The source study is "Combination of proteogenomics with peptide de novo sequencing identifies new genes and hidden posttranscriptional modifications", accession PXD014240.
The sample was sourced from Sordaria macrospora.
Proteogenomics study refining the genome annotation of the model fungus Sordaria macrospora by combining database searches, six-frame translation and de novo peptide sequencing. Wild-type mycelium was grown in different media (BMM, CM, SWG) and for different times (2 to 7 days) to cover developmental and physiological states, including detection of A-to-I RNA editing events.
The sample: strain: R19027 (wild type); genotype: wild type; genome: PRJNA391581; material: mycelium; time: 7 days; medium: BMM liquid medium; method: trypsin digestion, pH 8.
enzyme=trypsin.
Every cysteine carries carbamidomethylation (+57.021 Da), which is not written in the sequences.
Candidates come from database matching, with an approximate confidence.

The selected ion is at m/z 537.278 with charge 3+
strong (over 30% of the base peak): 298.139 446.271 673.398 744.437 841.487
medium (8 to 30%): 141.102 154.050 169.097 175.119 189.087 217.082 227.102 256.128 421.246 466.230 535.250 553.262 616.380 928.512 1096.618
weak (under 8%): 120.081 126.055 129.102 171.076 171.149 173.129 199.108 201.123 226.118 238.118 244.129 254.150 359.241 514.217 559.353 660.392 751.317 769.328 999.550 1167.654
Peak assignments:
175.119	y1 +R
359.241	y3 +AL
446.271	y4 +S
559.353	y5 +I
616.380	y6 +G
673.398	y7 +G
744.437	y8 +A
841.487	y9 +P
421.246	y9++
928.512	y10 +S
999.550	y11 +A
1096.618	y12 +P
1167.654	y13 +A
217.082	b2 +SE
514.217	b5 +PEA
769.328	b8 +PAS
751.317	b8-H2O
189.087	a2
141.102	int. AP-CO
169.097	int. AP
173.129	int. IS-CO
199.108	int. EP-CO
201.123	int. IS
226.118	int. PAG
227.102	int. EP
238.118	int. PAS-H2O
256.128	int. PAS
298.139	int. PEA
466.230	int. PEAPA
553.262	int. PEAPAS
Best hit: SEPEAPASPAGGISALR
Probability correct: 99%
Chemical formula: C68H112N20O25
Calculated monoisotopic mass: 1608.8107 Da
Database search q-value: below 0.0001
Protein match: Uncharacterized protein (SMACR_08461, A0A8S8ZEN4)
Protein's organism: Sordaria macrospora
Order not shown by the fragments: S1-E2, P3-E4, A15-L16